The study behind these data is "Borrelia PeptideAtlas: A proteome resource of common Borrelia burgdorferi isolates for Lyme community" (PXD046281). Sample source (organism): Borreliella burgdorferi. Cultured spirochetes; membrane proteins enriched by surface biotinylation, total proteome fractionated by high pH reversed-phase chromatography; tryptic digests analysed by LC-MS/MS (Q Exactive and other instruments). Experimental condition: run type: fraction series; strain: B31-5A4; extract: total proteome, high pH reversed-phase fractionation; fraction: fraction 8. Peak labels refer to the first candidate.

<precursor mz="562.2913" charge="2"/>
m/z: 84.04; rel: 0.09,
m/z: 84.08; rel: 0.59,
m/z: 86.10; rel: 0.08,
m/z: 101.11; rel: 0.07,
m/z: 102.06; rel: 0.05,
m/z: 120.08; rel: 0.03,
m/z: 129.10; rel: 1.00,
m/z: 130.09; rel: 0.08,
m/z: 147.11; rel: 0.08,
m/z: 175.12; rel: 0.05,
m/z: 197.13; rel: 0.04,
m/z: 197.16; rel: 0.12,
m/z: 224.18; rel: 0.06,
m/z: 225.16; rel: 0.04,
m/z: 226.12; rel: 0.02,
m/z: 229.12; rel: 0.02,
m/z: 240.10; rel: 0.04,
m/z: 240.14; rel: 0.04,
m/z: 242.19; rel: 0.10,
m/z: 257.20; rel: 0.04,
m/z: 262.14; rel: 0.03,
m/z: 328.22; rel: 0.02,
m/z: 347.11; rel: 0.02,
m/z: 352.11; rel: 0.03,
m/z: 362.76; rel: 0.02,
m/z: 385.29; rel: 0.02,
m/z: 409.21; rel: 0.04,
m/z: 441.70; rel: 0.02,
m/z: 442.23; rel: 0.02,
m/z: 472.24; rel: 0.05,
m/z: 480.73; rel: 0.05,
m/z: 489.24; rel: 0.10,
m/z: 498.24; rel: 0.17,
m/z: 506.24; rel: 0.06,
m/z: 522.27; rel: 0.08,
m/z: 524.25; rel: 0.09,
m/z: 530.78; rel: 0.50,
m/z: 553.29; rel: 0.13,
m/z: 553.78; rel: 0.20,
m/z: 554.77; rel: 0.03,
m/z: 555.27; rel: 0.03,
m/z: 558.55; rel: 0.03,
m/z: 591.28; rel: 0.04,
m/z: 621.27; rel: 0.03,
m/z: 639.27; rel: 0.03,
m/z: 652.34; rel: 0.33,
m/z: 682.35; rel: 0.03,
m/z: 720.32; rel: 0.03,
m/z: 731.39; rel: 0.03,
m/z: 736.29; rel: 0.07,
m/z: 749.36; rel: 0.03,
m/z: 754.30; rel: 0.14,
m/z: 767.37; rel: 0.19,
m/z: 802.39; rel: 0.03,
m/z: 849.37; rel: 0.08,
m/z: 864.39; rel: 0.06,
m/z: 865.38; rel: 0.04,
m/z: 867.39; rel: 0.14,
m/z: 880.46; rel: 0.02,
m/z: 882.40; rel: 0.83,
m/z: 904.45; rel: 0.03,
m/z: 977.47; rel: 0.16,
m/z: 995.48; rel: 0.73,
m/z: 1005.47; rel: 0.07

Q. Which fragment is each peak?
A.
129.10 y(1)-H2O
882.40 y(7)
995.48 y(8)
84.08 immonium K-NH3
553.78 precursor-NH3++
767.37 y(6)
498.24 y(8)++
977.47 b(8)
553.29 precursor-H2O++
489.24 b(8)++
242.19 b(2)
147.11 y(1)
86.10 immonium L/I
130.09 y(1)-NH3
849.37 b(7)
736.29 b(6)
101.11 a(1)
224.18 b(2)-H2O
864.39 y(7)-H2O
480.73 b(8)-NH3++
257.20 y(2)-H2O
865.38 y(7)-NH3
225.16 b(2)-NH3
749.36 y(6)-H2O
621.27 b(5)
229.12 internal-LN(deam)
441.70 y(7)++

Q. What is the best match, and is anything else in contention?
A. KLN(deam)S(ph)PN(deam)LKK (confidence 99%)

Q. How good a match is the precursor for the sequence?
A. Referenced to the computed m/z of 562.2916, the error is -0.5 ppm.

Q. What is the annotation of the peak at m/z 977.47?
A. m/z 977.47 is identified as b(8), representing the first 8 residues (KLNSPNLK), charge 1+.

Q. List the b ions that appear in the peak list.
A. b2, b5, b6, b7 and b8.

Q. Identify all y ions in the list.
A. y1, y6, y7 and y8.